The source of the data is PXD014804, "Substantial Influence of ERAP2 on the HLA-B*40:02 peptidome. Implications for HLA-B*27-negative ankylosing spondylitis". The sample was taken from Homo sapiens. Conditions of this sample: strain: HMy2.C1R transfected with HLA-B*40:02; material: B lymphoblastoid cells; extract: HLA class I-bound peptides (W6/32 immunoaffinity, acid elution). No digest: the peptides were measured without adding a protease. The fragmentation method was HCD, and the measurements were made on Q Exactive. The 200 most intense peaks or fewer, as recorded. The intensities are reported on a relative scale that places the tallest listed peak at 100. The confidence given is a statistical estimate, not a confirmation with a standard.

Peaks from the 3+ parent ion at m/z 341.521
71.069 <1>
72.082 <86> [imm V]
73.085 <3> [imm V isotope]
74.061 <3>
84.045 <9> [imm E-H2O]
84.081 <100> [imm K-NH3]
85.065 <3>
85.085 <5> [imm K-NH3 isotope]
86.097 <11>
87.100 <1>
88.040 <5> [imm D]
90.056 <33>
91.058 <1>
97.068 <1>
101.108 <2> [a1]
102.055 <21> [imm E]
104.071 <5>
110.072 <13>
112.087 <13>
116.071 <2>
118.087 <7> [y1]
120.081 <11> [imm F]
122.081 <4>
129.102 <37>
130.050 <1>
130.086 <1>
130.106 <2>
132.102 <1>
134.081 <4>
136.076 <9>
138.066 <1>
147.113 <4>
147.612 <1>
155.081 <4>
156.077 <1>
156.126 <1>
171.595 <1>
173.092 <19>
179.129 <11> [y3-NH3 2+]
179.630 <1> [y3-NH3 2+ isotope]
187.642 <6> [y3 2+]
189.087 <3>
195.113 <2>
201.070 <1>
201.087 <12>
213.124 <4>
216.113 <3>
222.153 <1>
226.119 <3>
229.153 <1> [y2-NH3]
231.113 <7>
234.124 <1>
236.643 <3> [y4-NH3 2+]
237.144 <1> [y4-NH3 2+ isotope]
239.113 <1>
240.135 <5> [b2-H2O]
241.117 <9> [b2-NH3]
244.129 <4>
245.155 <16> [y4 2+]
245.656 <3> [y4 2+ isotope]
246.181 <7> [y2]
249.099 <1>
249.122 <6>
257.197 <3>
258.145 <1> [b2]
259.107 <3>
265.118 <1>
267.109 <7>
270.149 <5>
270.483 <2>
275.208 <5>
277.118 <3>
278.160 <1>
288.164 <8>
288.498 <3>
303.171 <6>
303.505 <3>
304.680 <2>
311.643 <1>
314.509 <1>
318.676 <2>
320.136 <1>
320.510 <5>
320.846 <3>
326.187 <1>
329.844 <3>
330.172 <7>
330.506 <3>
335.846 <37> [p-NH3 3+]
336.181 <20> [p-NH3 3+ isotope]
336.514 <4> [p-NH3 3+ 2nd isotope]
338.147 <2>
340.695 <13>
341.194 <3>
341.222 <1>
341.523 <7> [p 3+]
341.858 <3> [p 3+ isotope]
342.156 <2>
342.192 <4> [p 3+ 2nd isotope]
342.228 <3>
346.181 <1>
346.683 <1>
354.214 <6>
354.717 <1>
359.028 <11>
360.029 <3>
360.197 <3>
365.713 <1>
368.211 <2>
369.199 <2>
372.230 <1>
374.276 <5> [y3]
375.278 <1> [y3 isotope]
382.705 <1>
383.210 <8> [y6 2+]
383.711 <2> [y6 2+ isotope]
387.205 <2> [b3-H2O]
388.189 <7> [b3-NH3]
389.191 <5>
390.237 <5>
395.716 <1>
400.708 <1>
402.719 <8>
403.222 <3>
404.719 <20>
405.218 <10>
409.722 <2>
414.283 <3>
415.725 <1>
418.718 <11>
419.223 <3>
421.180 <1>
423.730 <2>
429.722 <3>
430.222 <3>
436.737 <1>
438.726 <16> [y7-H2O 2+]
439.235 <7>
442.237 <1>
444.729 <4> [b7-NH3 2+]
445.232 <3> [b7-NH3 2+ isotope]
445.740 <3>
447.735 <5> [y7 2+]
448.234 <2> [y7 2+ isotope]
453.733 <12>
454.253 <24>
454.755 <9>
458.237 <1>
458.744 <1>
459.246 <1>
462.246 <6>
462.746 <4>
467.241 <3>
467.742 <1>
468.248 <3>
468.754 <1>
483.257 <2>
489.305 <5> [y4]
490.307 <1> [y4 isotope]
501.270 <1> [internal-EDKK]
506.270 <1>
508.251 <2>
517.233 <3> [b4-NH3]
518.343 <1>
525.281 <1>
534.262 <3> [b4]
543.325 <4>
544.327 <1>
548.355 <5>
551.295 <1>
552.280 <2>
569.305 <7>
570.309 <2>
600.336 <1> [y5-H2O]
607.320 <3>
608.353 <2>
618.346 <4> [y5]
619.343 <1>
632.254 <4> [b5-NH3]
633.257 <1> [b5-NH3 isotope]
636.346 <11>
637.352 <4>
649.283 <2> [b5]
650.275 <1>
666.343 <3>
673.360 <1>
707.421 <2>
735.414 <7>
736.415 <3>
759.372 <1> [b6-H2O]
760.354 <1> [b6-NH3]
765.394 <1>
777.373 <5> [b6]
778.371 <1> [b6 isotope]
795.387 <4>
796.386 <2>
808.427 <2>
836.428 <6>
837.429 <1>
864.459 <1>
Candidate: KEFEDKKV
Confidence: very high, 99%
Mods: none | Formula: C46H75N11O15 | Monoisotopic mass: 1021.5444 Da | Matched intensity: 44% | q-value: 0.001 | Protein: Sin3 histone deacetylase corepressor complex component SDS3 (SUDS3, Q9H7L9) | Protein positions: 137-144 | Precursor neutral mass: 1021.541 Da | Order taken from the database: none